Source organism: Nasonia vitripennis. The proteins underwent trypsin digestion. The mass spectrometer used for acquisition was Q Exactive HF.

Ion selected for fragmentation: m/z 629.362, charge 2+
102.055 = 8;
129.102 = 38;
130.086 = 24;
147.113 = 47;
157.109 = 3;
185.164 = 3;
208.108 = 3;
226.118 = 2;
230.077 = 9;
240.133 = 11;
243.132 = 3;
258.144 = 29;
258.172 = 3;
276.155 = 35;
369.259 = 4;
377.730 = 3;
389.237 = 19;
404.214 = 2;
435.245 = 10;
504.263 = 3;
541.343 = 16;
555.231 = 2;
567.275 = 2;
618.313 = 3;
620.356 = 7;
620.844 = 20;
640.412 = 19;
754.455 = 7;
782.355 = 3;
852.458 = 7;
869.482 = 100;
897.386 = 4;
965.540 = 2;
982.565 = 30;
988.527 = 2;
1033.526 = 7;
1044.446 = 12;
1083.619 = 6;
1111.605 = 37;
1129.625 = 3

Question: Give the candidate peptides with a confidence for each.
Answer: {"RLVTAVNDIEK": "99%"}

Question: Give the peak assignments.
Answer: {"y(1)+": 147.113, "y(2)+": 276.155, "y(3)+": 389.237, "y(4)+": 504.263, "y(5)+": 618.313, "y(9)+": 988.527, "b(3)+": 369.259, "b(5)+": 541.343, "b(6)+": 640.412, "b(7)+": 754.455, "b(7)++": 377.730, "b(8)+": 869.482, "b(8)++": 435.245, "b(9)+": 982.565, "b(10)+": 1111.605, "y(1)-H2O+": 129.102, "y(1)-NH3+": 130.086, "y(2)-H2O+": 258.144, "b(8)-NH3+": 852.458, "b(9)-NH3+": 965.540, "a(10)+": 1083.619, "p-H2O++": 620.356, "p-NH3++": 620.844, "internal ND": 230.077, "internal IE": 243.132, "immonium E": 102.055}

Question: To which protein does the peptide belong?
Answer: arginine kinase (A0A7M7QZS6), residues 291 to 301; number of other genes with the same peptide: 2.

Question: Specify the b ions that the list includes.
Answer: b3, b5, b6, b7, b8, b9 and b10.

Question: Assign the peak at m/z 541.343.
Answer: The peak at m/z 541.343 is assigned to b(5)+, which represents the first 5 residues (RLVTA), charge 1+.